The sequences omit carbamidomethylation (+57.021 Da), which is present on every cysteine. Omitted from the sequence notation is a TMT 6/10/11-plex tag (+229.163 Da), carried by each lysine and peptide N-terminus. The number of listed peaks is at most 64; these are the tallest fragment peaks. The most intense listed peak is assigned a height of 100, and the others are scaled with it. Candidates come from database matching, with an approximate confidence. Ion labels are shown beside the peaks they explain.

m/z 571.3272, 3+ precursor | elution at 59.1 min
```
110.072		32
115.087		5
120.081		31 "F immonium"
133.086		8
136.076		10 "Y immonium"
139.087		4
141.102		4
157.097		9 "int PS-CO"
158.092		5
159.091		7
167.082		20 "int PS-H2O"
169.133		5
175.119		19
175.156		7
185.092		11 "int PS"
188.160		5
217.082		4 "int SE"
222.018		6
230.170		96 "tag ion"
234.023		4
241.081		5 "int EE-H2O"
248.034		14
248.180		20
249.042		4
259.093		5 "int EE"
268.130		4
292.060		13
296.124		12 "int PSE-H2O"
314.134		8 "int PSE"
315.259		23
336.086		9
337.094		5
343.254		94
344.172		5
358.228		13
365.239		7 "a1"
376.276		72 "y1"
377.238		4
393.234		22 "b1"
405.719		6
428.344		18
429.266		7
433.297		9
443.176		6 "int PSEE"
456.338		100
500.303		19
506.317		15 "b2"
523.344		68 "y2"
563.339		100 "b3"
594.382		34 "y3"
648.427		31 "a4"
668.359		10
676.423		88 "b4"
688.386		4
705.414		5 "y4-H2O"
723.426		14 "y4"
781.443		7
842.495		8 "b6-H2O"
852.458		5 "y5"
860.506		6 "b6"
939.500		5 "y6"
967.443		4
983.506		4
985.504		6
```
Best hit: YLGLPSEEAFK (prob. 99%)
PTMs: only the fixed ones; Intensity explained: 58%; Backbone bonds with an ion: 10 of 10

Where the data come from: The protease here was trypsin.